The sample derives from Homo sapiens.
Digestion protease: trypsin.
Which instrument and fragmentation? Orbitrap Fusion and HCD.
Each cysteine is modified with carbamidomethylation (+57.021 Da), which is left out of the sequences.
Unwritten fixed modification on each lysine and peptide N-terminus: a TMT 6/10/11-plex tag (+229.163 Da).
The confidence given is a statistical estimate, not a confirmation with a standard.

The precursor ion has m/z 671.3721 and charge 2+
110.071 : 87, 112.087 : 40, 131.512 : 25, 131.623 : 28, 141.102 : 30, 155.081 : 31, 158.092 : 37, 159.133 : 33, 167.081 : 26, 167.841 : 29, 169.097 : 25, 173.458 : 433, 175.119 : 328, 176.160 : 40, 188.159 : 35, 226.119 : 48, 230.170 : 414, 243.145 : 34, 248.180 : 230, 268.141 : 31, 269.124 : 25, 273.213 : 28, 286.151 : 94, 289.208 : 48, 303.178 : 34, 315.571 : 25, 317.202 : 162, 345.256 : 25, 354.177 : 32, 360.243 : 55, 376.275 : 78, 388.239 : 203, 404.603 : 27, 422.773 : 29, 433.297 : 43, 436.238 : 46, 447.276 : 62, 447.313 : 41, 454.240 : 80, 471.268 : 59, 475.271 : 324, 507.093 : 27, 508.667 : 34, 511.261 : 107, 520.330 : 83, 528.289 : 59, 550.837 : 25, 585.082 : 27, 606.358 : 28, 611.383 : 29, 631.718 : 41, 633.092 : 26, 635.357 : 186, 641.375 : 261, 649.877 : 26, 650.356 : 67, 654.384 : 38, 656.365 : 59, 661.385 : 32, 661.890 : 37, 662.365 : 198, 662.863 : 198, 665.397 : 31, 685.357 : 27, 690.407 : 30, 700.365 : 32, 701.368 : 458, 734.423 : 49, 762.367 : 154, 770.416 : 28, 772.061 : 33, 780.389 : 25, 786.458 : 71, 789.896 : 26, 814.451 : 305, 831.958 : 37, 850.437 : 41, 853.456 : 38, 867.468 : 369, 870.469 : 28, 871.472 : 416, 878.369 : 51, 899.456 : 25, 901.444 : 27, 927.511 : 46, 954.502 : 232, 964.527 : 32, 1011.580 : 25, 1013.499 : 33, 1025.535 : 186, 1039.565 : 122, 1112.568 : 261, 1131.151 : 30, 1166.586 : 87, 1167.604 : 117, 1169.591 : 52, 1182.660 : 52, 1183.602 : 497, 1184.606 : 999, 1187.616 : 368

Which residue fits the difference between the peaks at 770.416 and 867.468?
The residue matching the gap of 97.052 is proline (P), residue mass 97.053.

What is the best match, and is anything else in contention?
SASPELGPAQR (prob. 99%)

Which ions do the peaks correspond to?
y1 = 175.119 | y2 = 303.178 | y4 = 471.268 | y5 = 528.289 | y6 = 641.375 | y7 = 770.416 | y8 = 867.468 | y9 = 954.502 | y10 = 1025.535 | b1 = 317.202 | b2 = 388.239 | b3 = 475.271 | b5 = 701.368 | b6 = 814.451 | b7 = 871.472 | b9 = 1039.565 | y1-17 = 158.092 | y2-17 = 286.151 | y4-17 = 454.240 | y5-17 = 511.261 | y8-17 = 850.437 | b7-18 = 853.456 | a1 = 289.208 | a2 = 360.243 | a3 = 447.276 | a6 = 786.458 | precursor-18^2 = 662.365 | precursor-17^2 = 662.863 | PA-28 internal = 141.102 | GP internal = 155.081 | PA internal = 169.097 | GPA internal = 226.119 | GPAQ internal = 354.177 | immonium R-17 = 112.087 | whole tag = 230.170

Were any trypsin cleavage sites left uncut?
Missed sites: 0.

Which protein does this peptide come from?
4'-phosphopantetheine phosphatase (PANK4, Q9NVE7), residues 391 to 401.